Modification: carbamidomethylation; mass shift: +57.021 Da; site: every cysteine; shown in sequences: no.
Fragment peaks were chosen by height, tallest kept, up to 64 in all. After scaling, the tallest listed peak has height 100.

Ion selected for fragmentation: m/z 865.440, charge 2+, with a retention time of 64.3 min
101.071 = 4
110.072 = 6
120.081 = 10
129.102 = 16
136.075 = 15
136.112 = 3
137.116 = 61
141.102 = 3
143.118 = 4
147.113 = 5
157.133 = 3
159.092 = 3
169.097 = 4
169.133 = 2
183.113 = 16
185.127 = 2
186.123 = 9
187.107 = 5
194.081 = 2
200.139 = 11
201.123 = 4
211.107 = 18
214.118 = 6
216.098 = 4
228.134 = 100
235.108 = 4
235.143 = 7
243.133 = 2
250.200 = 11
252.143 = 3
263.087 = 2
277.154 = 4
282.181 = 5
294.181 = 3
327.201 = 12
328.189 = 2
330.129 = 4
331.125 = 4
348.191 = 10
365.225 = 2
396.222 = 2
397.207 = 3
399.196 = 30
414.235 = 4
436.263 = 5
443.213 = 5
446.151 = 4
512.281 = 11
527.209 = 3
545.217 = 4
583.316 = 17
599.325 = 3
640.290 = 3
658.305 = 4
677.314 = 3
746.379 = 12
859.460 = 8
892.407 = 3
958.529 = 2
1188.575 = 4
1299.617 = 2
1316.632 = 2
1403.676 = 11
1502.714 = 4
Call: LNVSQDDVLYALK[Label:13C(6)15N(2)]DE
Probability correct: 99%
Next best: none
Modifications: a heavy SILAC label on K13 | Theoretical neutral mass: 1728.8661 Da | Intensity explained: 67% | Taxon: Homo sapiens | Stretches of unproven order: L1-N2, D14-E15
Annotation:
mz,ion
101.071,imm(Q)
136.075,imm(Y)
157.133,internal AL-28
169.097,internal VS-18
185.127,internal AL
186.123,internal NV-28
187.107,internal VS
200.139,a2
211.107,b2-17
214.118,internal NV
216.098,internal SQ
228.134,b2
235.108,internal YA
250.200,internal LK[Label:13C(6)15N(2)]
252.143,internal K[Label:13C(6)15N(2)]D
263.087,y2
277.154,internal LY
327.201,b3
330.129,internal DDV
331.125,internal SQD
348.191,internal LYA
365.225,internal LK[Label:13C(6)15N(2)]D
396.222,b4-18
397.207,b4-17
399.196,y3
414.235,b4
436.263,internal ALK[Label:13C(6)15N(2)]D
443.213,internal DDVL
446.151,internal SQDD
512.281,y4
583.316,y5
640.290,b6-17
746.379,y6
859.460,y7
958.529,y8
1188.575,y10
1299.617,y11-17
1316.632,y11
1403.676,y12

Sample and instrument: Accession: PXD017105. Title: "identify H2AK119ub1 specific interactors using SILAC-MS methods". Species: Homo sapiens. Recorded for this sample: strain: HEK293T; material: nuclear extract pull-down; extract: mononucleosome pull-down, in-gel digest; bait: H2AK119ub1 mononucleosome and unmodified H2A mononucleosome mixed. The protein sample was treated with trypsin for digestion. The measurements used Q Exactive as the mass spectrometer and HCD for fragmentation.